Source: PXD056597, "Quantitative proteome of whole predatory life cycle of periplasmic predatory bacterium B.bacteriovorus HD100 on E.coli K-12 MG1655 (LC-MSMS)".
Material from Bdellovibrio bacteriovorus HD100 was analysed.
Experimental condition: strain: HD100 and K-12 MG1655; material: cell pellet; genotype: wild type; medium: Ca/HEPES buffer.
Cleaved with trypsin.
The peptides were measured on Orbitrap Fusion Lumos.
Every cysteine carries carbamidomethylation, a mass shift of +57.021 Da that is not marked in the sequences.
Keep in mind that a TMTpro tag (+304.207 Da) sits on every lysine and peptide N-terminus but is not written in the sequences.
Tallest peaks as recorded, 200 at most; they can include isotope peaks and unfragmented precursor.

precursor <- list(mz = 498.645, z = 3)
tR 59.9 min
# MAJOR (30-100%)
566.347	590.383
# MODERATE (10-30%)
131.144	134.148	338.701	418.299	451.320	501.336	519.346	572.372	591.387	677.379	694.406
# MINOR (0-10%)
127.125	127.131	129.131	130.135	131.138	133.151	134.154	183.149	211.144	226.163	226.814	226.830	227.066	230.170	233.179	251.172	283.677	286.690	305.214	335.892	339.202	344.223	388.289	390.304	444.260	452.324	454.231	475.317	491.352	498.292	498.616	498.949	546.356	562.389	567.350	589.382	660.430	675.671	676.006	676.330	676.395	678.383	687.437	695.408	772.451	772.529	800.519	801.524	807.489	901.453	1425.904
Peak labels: y1 +K at 451.320, y1++ at 226.163, y2 +D at 566.347, y2++ at 283.677, y3 +Q at 694.406, y4 +I at 807.489, b1 +L at 418.299, b2 +T at 519.346, b3 +A at 590.383, b4 +P at 687.437, b5 +I at 800.519, y3-H2O at 676.395, y3-NH3 at 677.379, y3-H2O++ at 338.701, y5-NH3++ at 444.260, b2-H2O at 501.336, b3-H2O at 572.372, a1 at 390.304, a2 at 491.352, a3 at 562.389, a5 at 772.529, PI-CO internal at 183.149, PI internal at 211.144, PIQ internal at 339.202, PIQD internal at 454.231, tag ion at 305.214, reporter at 127.125, reporter at 127.131, reporter at 129.131, reporter at 130.135, reporter at 131.138, reporter at 131.144, reporter at 133.151, reporter at 134.148, reporter at 134.154, y1 M+1 at 452.324, y2 M+1 at 567.350, b3 M+1 at 591.387, y3-NH3 M+1 at 678.383, y3 M+1 at 695.408, b5 M+1 at 801.524
Shortlist:
- LTAPIQDK [0.99]
PTMs: only the fixed ones
Molecular formula: C55[13C]14H118N12[15N]4O19
Theoretical neutral mass: 1492.9110 Da
Explained intensity: 87%
Cleavages seen: 7 of 7
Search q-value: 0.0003
Source protein: Adventurous gliding motility protein U (agmU, Q6MMZ1)
Stretches of unproven order: none